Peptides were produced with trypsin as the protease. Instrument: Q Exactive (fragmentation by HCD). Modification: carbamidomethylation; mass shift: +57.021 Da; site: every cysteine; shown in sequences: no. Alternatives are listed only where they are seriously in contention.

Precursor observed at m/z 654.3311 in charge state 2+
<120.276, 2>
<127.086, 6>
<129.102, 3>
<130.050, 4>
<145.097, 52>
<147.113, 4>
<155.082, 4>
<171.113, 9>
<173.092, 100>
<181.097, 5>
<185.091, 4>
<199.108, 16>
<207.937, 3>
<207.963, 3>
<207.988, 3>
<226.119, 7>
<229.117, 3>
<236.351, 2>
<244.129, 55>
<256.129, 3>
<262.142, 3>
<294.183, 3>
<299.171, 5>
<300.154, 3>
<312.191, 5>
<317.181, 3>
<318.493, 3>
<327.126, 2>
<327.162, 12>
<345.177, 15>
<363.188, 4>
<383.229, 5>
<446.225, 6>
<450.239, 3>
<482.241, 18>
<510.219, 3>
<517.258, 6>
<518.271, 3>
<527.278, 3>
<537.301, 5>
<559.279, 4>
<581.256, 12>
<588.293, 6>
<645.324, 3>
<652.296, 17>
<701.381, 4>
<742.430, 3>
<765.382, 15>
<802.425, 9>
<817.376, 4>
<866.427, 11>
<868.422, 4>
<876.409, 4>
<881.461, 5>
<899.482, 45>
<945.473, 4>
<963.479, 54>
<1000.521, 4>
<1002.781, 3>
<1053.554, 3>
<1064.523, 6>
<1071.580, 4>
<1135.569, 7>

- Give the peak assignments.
  173.092 b2, 244.129 b3, 963.479 y9, 145.097 a2, 899.482 y9-CH4SO, 482.241 y9++, 652.296 y6, 199.108 TP internal, 765.382 y7, 345.177 b4, 327.162 b4-H2O, 581.256 y5, 866.427 y8, 802.425 y8-CH4SO, 171.113 TP-CO internal, 1135.569 y11, 226.119 b3-H2O, 446.225 y4-CH4SO, 517.258 y5-CH4SO, 588.293 y6-CH4SO, 1064.523 y10, 181.097 TP-H2O internal, 383.229 PTLA internal, 312.191 PTL internal, 701.381 y7-CH4SO, 363.188 y3, 559.279 y11-H2O++, 945.473 b10, 147.113 y1, 155.082 b2-H2O, 129.102 y1-H2O, 262.142 y2, 317.181 a4, 645.324 p-H2O++, 294.183 PTL-H2O internal, 300.154 TPT internal, 510.219 y4

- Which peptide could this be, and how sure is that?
  - TAATPTLAAM(ox)TDK (firm)

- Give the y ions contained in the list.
  y1, y2, y3, y4, y5, y6, y7, y8, y9, y10 and y11.

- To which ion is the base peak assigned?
  m/z 173.092 = b2; the first 2 residues (TA), charge 1+.

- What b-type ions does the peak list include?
  b2, b3, b4 and b10.

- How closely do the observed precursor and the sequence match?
  Expected m/z 654.3292; deviation +2.9 ppm.